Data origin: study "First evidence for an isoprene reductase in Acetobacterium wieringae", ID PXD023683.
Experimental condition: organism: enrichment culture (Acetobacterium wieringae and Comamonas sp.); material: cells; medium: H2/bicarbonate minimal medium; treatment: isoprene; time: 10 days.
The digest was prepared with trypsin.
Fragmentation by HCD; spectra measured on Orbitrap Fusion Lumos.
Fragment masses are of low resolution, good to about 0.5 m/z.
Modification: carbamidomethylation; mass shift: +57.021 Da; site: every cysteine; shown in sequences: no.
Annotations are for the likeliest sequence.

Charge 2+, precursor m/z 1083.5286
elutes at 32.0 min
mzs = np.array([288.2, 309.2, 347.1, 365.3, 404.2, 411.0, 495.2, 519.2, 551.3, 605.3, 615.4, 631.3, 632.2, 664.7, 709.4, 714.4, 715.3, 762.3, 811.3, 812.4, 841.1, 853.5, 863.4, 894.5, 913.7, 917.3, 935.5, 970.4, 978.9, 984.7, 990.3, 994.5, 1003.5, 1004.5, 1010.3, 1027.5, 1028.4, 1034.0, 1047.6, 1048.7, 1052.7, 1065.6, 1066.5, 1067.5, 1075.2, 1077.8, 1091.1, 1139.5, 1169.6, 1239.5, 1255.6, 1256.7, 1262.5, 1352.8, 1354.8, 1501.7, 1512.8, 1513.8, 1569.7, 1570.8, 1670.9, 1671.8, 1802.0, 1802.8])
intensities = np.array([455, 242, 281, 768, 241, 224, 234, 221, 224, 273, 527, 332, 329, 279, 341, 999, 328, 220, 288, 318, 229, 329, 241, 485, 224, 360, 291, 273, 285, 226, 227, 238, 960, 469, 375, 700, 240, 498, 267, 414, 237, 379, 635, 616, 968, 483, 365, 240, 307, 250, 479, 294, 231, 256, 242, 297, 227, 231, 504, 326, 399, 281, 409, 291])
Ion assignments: 288.2 y2, 347.1 b3-H2O, 365.3 b3, 615.4 y5, 714.4 y6, 715.3 y6 13C, 811.3 y7-H2O, 812.4 b8, 894.5 b9-NH3, 1027.5 y9, 1028.4 y9 13C, 1139.5 b11, 1255.6 y11, 1256.7 y11 13C, 1354.8 y12, 1512.8 y14, 1513.8 y14 13C, 1569.7 y15, 1570.8 y15 13C, 1670.9 y16, 1671.8 y16 13C, 1802.0 y17, 1802.8 y17 13C
What it could be:
1. NIHMTGGTVVEPTDVPDDIR: near certain
Modified residues: none
Molecular formula: C91H148N26O33S
Explained intensity: 40%
Backbone bonds with an ion: 10 of 19
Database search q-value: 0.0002
Order taken from the database: N1-H3, G7-T8, V10-E11, P12-D14, P16-D18, I19-R20